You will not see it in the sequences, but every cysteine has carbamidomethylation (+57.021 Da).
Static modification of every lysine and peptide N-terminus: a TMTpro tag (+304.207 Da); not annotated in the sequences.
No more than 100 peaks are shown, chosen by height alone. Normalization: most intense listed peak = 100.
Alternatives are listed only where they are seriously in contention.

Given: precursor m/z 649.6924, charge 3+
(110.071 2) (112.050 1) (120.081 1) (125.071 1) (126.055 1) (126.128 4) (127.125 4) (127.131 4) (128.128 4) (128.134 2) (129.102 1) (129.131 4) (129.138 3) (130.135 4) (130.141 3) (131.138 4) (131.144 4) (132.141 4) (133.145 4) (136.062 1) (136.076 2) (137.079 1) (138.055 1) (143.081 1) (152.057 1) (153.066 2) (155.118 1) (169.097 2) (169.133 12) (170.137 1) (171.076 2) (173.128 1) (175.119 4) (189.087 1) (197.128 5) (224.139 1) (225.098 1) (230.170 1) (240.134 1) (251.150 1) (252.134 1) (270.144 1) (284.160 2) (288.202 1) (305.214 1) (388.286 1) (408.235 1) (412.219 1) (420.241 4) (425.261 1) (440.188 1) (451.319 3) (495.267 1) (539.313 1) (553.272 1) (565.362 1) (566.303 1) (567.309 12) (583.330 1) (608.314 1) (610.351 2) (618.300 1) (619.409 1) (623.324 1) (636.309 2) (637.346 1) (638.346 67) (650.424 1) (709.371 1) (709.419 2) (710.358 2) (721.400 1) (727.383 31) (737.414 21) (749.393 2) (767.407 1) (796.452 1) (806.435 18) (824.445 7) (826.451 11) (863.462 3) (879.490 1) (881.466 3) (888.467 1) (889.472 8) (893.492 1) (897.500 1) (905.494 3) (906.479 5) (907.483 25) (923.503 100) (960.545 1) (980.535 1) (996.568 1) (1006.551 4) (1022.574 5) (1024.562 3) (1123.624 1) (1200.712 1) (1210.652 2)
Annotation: 110.071 Imm-H, 120.081 Imm-F, 126.128 tag reporter, 127.125 tag reporter, 127.131 tag reporter, 128.128 tag reporter, 128.134 tag reporter, 129.131 tag reporter, 129.138 tag reporter, 130.135 tag reporter, 130.141 tag reporter, 131.138 tag reporter, 131.144 tag reporter, 132.141 tag reporter, 133.145 tag reporter, 169.133 internal-VP-CO, 170.137 internal-VP-CO iso1, 171.076 internal-ST-H2O, 175.119 y1, 189.087 internal-ST, 197.128 internal-VP, 225.098 internal-SH, 251.150 internal-HL, 284.160 internal-PVS, 288.202 y2, 305.214 cleaved tag, 408.235 y3-NH3, 412.219 internal-PVSGA, 420.241 b1, 425.261 y3, 495.267 y4-NH3, 539.313 a2, 566.303 y5-NH3, 567.309 b2, 583.330 y5, 610.351 a3, 623.324 y6-NH3, 638.346 b3, 709.371 y7-H2O, 709.419 a4, 710.358 y7-NH3, 727.383 y7, 737.414 b4, 796.452 a5, 806.435 b5-H2O, 824.445 b5, 826.451 y8, 905.494 y9-H2O, 906.479 y9-NH3, 907.483 b6-H2O, 923.503 y9, 996.568 a7, 1006.551 b7-H2O, 1022.574 y10, 1024.562 b7, 1123.624 y11, 1210.652 y12
Possible peptides:
  DFAVSTVPVSGASHLR 99%
PTMs: only the fixed ones; Calculated mass: 1946.0546 Da; Precursor mass error: +0.4 ppm; Intensity explained: 88%; Taxon: Rattus norvegicus; Observed mass: 1946.055 Da; Residues the ladder does not order: S10-G11, A12-S13

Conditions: Sampled organism(s): Rattus norvegicus. The sample: material: hippocampus; time: young adult (8 weeks old at start); extract: phosphopeptide enrichment; tmt mix: ethanol gavage and water gavage rats; fraction: 10. The protease used was trypsin. Run on Q Exactive HF.